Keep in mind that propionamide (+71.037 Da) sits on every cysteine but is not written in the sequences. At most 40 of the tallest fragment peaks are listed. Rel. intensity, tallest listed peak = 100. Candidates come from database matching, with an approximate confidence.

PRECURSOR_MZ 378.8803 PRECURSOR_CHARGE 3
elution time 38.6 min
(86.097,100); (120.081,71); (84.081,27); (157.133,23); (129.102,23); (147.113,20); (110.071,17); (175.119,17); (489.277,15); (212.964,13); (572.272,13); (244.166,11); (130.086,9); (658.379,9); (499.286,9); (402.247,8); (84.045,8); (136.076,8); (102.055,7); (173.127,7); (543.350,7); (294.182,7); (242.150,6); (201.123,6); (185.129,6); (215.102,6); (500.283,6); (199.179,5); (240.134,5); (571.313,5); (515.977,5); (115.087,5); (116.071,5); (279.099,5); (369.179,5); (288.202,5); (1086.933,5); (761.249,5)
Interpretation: KQELFSNLR (almost certain)
Elemental formula: C50H83N15O15
Monoisotopic mass: 1133.6193 Da
Error: -0.2 ppm
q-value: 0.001
Order not shown by the fragments: K1-L4
Marked peaks:
Imm-E-H2O	84.045
Imm-K-NH3	84.081
Imm-L/I	86.097
Imm-E	102.055
b2-H2O(2+)	120.081
y1	175.119
b2-NH3	240.134
y2	288.202
b3-NH3	369.179
y3	402.247
y4	489.277
b4	499.286

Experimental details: The sample is from Bos taurus. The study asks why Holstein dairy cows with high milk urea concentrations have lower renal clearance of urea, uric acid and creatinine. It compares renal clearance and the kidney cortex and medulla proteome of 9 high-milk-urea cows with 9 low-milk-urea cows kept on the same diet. Conditions of this sample: strain: German Holstein; material: kidney cortex and medulla; medium: total mixed ration, 15% crude protein. The peptides come from proteins digested with trypsin. Measured on Q Exactive HF.